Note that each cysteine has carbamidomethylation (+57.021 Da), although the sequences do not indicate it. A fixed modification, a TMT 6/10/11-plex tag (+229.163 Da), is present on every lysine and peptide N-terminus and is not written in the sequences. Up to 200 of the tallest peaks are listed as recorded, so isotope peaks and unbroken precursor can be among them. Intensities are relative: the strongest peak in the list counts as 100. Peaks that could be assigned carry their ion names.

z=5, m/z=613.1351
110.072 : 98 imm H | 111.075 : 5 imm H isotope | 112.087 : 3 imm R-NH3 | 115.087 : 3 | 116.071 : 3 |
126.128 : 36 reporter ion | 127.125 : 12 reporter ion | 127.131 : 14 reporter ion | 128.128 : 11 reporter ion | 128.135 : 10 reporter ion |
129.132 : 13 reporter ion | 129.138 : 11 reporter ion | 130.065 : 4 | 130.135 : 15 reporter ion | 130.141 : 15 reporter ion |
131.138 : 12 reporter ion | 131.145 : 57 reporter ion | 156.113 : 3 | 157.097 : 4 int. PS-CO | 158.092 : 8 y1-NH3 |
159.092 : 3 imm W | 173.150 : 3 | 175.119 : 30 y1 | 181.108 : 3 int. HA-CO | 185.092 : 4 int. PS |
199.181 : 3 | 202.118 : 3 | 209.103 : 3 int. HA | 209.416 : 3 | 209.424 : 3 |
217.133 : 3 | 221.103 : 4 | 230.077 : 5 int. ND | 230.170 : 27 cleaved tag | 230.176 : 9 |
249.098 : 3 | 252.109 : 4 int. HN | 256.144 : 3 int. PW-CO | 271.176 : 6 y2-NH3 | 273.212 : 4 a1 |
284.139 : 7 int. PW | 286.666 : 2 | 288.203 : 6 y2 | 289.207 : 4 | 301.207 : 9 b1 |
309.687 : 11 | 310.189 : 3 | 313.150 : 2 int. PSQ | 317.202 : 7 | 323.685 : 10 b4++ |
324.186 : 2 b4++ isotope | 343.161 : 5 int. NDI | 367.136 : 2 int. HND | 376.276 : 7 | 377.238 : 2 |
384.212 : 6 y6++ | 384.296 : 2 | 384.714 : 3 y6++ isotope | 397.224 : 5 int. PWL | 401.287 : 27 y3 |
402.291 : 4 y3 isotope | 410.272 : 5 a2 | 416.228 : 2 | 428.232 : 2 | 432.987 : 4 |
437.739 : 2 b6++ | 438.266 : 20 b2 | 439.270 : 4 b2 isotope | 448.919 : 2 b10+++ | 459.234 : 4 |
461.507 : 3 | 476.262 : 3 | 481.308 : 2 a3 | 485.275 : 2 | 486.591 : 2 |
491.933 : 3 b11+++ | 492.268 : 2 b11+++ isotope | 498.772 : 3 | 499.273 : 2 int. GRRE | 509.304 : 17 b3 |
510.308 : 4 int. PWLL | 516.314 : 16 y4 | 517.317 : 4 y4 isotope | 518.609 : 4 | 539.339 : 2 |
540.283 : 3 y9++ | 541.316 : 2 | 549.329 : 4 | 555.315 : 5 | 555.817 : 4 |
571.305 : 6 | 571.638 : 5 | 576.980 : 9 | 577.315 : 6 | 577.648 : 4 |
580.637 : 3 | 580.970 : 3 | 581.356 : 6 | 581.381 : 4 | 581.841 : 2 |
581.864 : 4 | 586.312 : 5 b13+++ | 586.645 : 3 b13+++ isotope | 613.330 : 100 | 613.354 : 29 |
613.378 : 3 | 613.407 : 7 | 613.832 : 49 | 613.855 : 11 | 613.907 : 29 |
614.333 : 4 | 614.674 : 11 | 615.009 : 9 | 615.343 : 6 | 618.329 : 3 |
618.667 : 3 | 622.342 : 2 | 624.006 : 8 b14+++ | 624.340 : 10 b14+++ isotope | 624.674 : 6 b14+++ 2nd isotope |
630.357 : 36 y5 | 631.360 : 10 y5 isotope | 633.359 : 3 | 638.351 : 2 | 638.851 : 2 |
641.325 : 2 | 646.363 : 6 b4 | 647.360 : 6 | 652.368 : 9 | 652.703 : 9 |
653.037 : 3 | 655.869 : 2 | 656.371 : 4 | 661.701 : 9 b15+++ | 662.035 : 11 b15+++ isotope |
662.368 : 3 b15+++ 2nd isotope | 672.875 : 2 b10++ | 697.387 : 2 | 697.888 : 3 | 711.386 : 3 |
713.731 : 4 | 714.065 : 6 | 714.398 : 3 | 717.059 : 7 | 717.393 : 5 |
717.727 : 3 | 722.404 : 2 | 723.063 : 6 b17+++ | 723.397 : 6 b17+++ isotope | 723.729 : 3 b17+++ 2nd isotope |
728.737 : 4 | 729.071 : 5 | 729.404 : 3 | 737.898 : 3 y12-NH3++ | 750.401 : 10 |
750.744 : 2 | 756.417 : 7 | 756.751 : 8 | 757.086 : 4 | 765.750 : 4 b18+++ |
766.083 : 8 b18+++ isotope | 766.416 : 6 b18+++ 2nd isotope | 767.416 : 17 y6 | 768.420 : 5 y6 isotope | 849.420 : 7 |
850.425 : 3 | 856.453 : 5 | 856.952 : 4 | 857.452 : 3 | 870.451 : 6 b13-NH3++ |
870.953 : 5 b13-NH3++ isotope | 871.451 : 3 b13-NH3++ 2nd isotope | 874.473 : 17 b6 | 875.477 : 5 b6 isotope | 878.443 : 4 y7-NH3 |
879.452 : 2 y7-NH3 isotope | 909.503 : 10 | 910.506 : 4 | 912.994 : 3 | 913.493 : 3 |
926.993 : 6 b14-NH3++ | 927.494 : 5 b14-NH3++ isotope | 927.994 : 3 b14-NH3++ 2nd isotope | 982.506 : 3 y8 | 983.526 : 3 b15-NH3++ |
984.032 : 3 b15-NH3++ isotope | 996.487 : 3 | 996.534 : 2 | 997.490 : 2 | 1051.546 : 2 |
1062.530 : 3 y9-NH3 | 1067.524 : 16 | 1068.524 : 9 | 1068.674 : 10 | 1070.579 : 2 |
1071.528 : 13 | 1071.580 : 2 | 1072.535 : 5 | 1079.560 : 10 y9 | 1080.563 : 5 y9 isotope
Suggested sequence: AHAHLDTGRREPWLLPSQHNDIIR - 99%
Molecular formula: C132[13C]4H214N43[15N]O37; Monoisotopic mass: 3060.6321 Da; Intensity explained: 55%; Species: Homo sapiens

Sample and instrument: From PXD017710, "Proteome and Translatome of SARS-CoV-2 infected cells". The biological material was derived from Homo sapiens. Sample details: run type: fraction series; material: cells; fraction: 7. The proteins underwent trypsin digestion. Instrument: Q Exactive HF; fragmentation: HCD.